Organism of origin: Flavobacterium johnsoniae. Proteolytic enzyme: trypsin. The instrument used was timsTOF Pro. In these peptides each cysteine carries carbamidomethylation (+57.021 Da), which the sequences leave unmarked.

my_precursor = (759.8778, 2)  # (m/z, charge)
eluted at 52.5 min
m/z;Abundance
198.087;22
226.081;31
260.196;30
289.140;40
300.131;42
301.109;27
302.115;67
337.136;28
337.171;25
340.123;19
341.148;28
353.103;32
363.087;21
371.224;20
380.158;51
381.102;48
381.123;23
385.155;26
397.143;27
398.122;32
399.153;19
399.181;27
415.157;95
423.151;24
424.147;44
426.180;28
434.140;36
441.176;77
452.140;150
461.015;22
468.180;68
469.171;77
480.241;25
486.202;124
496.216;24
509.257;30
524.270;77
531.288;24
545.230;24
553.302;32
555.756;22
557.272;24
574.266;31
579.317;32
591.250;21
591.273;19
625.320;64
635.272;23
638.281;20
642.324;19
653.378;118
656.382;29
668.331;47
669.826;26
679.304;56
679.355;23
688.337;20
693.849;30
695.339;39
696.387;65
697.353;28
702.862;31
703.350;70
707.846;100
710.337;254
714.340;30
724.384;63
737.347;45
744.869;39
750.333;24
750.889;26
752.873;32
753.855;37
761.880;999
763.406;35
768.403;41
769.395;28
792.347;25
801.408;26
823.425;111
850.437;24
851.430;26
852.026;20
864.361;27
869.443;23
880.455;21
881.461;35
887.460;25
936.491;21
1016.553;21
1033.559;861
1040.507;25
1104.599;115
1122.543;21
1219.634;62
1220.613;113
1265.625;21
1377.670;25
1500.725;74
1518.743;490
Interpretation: NGQDAPLIADDVYK 0.99
Molecular formula: C66H103N17O24 | Monoisotopic mass: 1517.7362 Da | Precursor error: +3.2 ppm | Bonds covered: 9 of 13 | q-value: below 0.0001 | Protein match: Ribonucleoside-diphosphate reductase (SAMN05444388_11141, A0A1M5T9S9) | Observed mass: 1517.741 Da
Interpreted peaks:
- b(3), 300.131
- b(4)-H2O, 397.143
- b(4), 415.157
- b(5)-H2O, 468.180
- b(5)-NH3, 469.171
- b(5), 486.202
- y(4), 524.270
- int PLIADD, 625.320
- b(7)-NH3, 679.304
- y(13)-H2O²⁺, 693.849
- y(13)²⁺, 702.862
- y(6), 710.337
- y(7), 823.425
- b(9), 880.455
- y(8), 936.491
- y(9), 1033.559
- y(10), 1104.599
- y(11), 1219.634
- prec, 1518.743